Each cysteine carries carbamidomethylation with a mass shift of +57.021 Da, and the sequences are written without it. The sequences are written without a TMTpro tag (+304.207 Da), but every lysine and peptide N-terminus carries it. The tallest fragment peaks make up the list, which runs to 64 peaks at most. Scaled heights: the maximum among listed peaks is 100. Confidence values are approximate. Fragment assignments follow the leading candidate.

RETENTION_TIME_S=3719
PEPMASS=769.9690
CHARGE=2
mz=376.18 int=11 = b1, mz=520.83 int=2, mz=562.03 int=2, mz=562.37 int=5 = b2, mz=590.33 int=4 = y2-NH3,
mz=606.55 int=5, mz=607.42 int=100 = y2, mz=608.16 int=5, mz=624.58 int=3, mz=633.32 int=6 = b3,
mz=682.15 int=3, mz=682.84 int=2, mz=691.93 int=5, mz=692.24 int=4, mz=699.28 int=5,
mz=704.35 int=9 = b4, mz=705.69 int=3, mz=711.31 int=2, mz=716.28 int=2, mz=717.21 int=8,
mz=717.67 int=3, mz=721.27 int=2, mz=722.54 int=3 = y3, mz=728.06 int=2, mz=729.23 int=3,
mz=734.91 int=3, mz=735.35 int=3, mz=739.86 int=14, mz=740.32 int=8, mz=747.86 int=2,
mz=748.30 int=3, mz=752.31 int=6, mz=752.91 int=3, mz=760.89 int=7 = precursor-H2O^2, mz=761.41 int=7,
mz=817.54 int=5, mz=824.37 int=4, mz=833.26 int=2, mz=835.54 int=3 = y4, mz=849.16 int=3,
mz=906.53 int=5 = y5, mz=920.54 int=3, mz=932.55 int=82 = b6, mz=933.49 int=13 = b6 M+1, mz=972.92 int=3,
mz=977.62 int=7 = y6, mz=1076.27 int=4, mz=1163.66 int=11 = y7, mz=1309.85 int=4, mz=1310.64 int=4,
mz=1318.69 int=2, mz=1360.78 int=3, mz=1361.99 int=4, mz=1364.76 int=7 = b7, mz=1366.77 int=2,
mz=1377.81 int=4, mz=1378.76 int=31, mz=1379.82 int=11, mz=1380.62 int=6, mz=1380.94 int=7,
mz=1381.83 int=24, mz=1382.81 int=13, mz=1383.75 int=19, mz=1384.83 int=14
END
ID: AWAALDKR
Estimated probability: 0.99
Mods: only the fixed ones
Chemical formula: C58[13C]14H117N15[15N]4O17
Calculated monoisotopic mass: 1537.9226 Da
Precursor mass error: +0.6 ppm
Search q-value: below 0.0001
From protein: ABC transport protein BldKB (KY5_5222c, A0A291QEL2)
Position in protein: 542-549
Protein's organism: Streptomyces formicae
Neutral mass: 1537.923 Da

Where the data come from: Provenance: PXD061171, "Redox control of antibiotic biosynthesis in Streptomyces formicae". Source organism: Streptomyces formicae. Conditions of this sample: material: whole-cell biomass; medium: SFM agar; time: 5 days growth. Digestion of the proteins employed trypsin. The mass spectrometer used was Orbitrap Eclipse, with CID as the fragmentation method. Low-resolution MS/MS; allow 0.5 m/z on fragment masses.